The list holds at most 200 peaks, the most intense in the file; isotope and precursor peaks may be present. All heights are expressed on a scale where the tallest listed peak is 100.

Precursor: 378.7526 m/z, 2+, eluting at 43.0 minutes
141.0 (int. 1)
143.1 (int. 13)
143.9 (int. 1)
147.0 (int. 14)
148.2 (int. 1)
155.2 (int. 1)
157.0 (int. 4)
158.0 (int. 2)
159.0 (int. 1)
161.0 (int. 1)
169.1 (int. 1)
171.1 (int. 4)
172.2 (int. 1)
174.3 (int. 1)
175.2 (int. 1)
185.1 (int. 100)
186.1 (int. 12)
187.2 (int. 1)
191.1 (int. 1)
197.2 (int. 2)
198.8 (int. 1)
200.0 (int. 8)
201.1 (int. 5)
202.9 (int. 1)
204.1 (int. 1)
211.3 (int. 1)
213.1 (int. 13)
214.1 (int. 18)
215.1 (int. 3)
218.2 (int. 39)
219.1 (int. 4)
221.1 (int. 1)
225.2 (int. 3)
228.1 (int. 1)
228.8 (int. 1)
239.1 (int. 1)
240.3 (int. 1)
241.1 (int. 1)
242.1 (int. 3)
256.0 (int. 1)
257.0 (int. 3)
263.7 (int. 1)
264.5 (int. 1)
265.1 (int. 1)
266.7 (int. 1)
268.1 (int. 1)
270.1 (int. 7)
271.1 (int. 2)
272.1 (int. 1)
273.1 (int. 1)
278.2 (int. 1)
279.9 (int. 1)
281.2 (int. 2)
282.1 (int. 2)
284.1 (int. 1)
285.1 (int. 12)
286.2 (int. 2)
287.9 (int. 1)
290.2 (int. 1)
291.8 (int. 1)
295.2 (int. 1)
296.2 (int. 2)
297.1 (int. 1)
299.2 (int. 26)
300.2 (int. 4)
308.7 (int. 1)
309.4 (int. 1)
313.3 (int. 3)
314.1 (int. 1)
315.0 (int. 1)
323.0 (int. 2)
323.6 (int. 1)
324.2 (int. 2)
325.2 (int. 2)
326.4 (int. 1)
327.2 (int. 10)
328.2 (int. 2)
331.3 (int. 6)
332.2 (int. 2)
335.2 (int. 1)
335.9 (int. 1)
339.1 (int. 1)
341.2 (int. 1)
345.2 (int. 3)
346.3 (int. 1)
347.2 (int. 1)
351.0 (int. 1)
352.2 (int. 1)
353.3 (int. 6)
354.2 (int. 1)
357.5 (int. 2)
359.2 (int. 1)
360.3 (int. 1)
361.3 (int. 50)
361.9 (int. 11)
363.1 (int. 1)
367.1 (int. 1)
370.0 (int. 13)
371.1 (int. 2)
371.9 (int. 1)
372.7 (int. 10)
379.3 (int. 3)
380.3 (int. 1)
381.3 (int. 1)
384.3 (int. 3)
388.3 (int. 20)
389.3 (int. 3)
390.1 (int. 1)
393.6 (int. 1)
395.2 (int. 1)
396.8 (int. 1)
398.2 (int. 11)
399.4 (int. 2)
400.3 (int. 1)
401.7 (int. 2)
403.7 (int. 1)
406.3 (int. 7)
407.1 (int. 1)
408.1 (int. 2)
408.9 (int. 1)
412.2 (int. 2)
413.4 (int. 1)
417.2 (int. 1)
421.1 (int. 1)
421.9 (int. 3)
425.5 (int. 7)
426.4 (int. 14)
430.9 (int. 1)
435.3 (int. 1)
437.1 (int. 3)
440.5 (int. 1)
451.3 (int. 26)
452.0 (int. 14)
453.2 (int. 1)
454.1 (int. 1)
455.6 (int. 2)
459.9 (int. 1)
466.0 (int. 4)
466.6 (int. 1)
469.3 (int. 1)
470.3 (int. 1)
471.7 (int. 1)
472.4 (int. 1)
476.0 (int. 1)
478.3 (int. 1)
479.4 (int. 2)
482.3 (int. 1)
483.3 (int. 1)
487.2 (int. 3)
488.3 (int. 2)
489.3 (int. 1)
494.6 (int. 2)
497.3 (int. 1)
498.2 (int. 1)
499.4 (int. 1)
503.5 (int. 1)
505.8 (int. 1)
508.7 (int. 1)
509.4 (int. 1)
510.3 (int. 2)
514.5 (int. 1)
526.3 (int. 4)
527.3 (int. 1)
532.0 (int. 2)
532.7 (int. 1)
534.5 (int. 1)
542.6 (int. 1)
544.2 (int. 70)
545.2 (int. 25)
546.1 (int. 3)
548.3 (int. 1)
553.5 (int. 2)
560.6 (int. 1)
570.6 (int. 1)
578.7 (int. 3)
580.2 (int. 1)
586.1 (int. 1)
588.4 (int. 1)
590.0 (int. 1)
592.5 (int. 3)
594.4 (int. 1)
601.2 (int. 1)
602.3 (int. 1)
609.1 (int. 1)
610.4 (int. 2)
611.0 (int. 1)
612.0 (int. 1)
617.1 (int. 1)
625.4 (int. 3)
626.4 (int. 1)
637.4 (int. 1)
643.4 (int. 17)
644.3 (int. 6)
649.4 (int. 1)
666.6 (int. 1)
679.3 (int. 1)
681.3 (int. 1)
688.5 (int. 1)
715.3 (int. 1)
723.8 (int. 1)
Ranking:
1) LVGVGIAK (99%)
Chemical formula: C35H65N9O9
Monoisotopic mass: 755.4905 Da
Precursor error: +0.2 ppm
Share of listed intensity explained: 45%
Backbone bonds with an ion: 7 of 7
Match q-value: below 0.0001
Source protein: short-chain-enoyl-CoA hydratase (crt, D6GPX4)
Location: 151-158
Taxon: Filifactor alocis
Residues whose order the peaks leave open: none
Assigned peaks: 147.0 = y1; 185.1 = a2; 213.1 = b2; 218.2 = y2; 242.1 = a3; 270.1 = b3; 313.3 = y3-H2O; 331.3 = y3; 370.0 = parent-H2O 2+; 388.3 = y4; 389.3 = y4 iso1; 398.2 = a5; 526.3 = y6-H2O; 527.3 = y6-H2O iso1; 544.2 = y6; 545.2 = y6 iso1; 625.4 = y7-H2O; 626.4 = y7-H2O iso1; 643.4 = y7; 644.3 = y7 iso1

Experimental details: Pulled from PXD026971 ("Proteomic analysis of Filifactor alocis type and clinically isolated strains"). Material from Filifactor alocis was analysed. The sample: material: cells; medium: fastidious anaerobe agar; time: 3 days; extract: tryptic digest (PreOmics iST). Digest: trypsin. Mass spectrometer: Orbitrap Fusion. Fragmentation method: HCD. Fragments were measured at unit resolution, so match them within 0.5 m/z.